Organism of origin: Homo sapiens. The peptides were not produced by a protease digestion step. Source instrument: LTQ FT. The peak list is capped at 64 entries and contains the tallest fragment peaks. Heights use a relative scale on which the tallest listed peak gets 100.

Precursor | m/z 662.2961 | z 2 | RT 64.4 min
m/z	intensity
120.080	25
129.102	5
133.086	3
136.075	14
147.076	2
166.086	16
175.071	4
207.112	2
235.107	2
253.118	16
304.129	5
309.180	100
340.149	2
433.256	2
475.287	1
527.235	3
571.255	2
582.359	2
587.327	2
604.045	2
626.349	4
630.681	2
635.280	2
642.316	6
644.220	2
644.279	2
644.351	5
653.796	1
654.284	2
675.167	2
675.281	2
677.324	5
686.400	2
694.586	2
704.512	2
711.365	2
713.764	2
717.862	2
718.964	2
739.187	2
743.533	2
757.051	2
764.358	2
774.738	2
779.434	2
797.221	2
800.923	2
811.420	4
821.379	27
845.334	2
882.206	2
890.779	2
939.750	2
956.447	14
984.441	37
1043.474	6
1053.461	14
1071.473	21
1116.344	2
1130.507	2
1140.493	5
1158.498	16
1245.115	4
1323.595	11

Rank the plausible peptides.
* RLYEDSGYSSF | confident

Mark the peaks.
imm. F 120.080 | imm. Y 136.075 | SS-CO internal 147.076 | y1 166.086 | SS internal 175.071 | y2-H2O 235.107 | y2 253.118 | y3 340.149 | b3 433.256 | b9-H2O++ 527.235 | b5 677.324 | b6 764.358 | b7 821.379 | a8 956.447 | b8 984.441 | a9 1043.474 | b9-H2O 1053.461 | b9 1071.473 | a10 1130.507 | b10-H2O 1140.493 | b10 1158.498

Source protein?
F-box only protein 5 (FBXO5, Q9UKT4), residues 140 to 150.

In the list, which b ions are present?
b3, b5, b6, b7, b8, b9 and b10.

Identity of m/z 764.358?
Ion b6 is the peak at m/z 764.358: the first 6 residues (RLYEDS), charge 1+.